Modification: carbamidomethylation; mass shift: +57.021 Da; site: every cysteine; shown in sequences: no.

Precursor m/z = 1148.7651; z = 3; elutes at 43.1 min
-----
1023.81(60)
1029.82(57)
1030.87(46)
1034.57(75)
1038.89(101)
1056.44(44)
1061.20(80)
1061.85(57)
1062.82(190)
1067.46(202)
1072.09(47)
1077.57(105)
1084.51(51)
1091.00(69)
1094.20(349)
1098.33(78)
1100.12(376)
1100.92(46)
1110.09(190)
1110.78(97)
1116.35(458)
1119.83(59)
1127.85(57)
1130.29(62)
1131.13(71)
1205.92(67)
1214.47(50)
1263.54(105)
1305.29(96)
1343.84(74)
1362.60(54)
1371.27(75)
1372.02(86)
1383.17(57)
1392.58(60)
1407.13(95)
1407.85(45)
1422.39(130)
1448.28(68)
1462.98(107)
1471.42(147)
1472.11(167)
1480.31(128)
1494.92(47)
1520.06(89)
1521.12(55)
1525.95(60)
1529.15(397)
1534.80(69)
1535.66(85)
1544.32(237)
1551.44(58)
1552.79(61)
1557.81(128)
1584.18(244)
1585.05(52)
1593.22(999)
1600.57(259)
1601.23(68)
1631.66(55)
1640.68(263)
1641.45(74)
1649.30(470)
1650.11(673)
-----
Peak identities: {"1034.57": "y10+", "1392.58": "y24++", "1110.78": "y29+++", "1205.92": "b20++", "1263.54": "b21++ +D", "1407.13": "b24++ +TDA", "1471.42": "b25++ +E", "1529.15": "b26++ +D", "1557.81": "b27++ +G", "1038.89": "b27+++", "1593.22": "b28++ +A", "1650.11": "b29++ +L", "1100.12": "b29+++", "1214.47": "b21-H3PO4++", "1422.39": "b25-H3PO4++", "1480.31": "b26-H3PO4++", "1520.06": "b26-H2O++", "1544.32": "b28-H3PO4++", "1584.18": "b28-H2O++", "1600.57": "b29-H3PO4++", "1640.68": "b29-H2O++", "1116.35": "precursor-H3PO4+++"}
Suggested sequence: DDGDEEGLLT[Phospho]HS[Phospho]EEELEHSQDTDAEDGALQ 55%; else DDGDEEGLLT[Phospho]HSEEELEHS[Phospho]QDTDAEDGALQ 15%; else DDGDEEGLLTHS[Phospho]EEELEHS[Phospho]QDTDAEDGALQ 15%
The doubt is over which residue is modified.
From protein: RNA-binding protein Raly (Raly, Q64012); Position in protein: 283-312; Protein's organism: Mus musculus; Measured neutral mass: 3443.273 Da

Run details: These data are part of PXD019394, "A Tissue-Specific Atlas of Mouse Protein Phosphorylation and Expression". Species: Mus musculus. Part of a tissue atlas of mouse protein expression and phosphorylation across nine tissues. These runs hold brain protein expression profiled by GeLC-MS, with 12 gel slices, and testis phosphoproteome profiled by SCX fractionation and IMAC enrichment, with 12 fractions each injected twice. Conditions of this sample: run type: fraction series; material: testis; extract: phosphopeptides, SCX-IMAC enrichment; fraction: 5. The peptides result from digestion with trypsin. Which instrument and fragmentation? LTQ Orbitrap and CID. Fragment m/z values are accurate only to about 0.5.